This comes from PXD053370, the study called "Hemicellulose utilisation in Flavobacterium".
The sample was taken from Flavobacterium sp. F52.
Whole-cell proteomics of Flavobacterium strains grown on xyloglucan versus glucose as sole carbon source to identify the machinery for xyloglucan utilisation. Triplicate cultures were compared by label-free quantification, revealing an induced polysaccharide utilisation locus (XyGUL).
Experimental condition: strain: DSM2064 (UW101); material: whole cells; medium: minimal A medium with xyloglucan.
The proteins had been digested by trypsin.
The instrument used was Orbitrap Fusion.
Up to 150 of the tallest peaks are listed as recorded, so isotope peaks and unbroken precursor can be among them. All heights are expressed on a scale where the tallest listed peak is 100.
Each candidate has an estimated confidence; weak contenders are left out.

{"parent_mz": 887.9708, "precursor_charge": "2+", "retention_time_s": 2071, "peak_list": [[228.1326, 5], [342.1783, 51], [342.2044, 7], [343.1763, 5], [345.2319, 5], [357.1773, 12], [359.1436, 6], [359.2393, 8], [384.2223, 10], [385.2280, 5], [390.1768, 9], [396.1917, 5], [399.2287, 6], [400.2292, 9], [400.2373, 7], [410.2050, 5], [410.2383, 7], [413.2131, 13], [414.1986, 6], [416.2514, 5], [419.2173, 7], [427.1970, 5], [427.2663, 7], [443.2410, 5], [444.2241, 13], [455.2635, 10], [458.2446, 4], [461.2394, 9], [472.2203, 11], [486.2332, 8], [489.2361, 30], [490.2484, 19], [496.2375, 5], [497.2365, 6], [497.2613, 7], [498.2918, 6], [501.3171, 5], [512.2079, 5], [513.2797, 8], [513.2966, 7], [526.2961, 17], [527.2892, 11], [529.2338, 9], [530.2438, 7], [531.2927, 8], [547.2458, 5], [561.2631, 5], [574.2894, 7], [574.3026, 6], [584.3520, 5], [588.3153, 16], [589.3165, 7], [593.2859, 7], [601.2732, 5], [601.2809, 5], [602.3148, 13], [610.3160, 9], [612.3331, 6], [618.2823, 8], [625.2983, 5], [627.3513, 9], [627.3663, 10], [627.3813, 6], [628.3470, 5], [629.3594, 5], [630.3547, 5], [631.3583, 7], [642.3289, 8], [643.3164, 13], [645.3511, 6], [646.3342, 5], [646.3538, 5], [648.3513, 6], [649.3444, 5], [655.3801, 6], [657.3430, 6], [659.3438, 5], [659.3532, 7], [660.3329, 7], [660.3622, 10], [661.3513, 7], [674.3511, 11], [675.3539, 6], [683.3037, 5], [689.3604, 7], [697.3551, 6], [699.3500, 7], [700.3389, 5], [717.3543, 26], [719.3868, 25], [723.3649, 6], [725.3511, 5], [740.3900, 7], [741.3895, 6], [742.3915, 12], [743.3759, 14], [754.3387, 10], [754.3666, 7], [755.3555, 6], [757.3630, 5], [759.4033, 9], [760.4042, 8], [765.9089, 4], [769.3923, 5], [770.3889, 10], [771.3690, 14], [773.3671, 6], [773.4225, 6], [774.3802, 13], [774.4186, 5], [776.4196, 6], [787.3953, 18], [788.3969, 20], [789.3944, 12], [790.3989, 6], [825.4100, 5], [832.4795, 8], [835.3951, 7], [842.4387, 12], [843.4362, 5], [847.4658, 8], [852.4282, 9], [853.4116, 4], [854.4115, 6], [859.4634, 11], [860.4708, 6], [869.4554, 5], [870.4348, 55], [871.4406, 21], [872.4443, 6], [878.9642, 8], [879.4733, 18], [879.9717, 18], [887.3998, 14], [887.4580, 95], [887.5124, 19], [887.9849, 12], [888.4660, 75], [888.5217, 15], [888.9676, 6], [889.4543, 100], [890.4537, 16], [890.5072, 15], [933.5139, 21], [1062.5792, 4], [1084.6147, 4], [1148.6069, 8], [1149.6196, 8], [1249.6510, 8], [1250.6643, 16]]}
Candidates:
1. INNLATSQTLAM[Oxidation]AALAR | very high
PTMs: oxidation on M12
Monoisotopic mass: 1773.9407 Da
Error: -7.7 ppm
Explained intensity: 19%
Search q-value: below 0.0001
Observed mass: 1773.927 Da
Order not shown by the fragments: I1-N2, L15-R17
Assignments: {"228.1326": "b2", "342.1783": "b3", "359.2393": "y3", "413.2131": "NNLA internal", "427.2663": "a4", "455.2635": "b4", "501.3171": "y5", "526.2961": "b5", "531.2927": "y10^2", "584.3520": "y6-CH4SO", "610.3160": "b6-NH3", "627.3513": "b6", "648.3513": "y6", "697.3551": "b7-NH3", "719.3868": "y7", "765.9089": "y15-NH3^2", "825.4100": "b8-NH3", "832.4795": "y8", "842.4387": "b8", "843.4362": "b8 iso1", "878.9642": "precursor-H2O^2", "879.4733": "precursor-NH3^2", "879.9717": "precursor-NH3^2 iso1", "933.5139": "y9", "1084.6147": "y11-CH4SO", "1148.6069": "y11", "1149.6196": "y11 iso1", "1249.6510": "y12"}